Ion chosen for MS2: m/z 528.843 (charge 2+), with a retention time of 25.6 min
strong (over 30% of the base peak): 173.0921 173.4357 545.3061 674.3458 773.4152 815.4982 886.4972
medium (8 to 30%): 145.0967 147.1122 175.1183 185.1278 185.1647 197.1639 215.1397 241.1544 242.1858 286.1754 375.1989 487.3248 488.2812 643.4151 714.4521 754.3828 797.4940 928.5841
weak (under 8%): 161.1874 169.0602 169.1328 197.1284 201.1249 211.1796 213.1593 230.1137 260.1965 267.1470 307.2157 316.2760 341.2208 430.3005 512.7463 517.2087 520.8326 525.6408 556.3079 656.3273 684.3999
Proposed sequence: KLTAGVGGLLK (confidence 0.99)
Mods: none
Share of listed intensity explained: 25%
Cleavages seen: 9 of 10
From protein: Dihydrolipoyl dehydrogenase (acoL, Q18CC1)
Peak identities: y1 at 147.1122 | int(TAG) at 230.1137 | b2 at 242.1858 | y2 at 260.1965 | int(GGLL) at 341.2208 | y4 at 430.3005 | y5 at 487.3248 | y7 at 643.4151 | b8 at 684.3999 | y8 at 714.4521 | b9 at 797.4940 | y9 at 815.4982 | y10 at 928.5841
Apparently also in the isolation window: TAIVEGLAER (2+, m/z 529.80): b2 at 173.0921 | y1 at 175.1183 | b3 at 286.1754 | y3 at 375.1989 | y4 at 488.2812 | y5 at 545.3061 | y6 at 674.3458 | y7 at 773.4152 | y8 at 886.4972

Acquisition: Origin (species): Clostridioides difficile 630. The enzyme used for digestion was trypsin. Spectra from Orbitrap Fusion, fragmentation method HCD.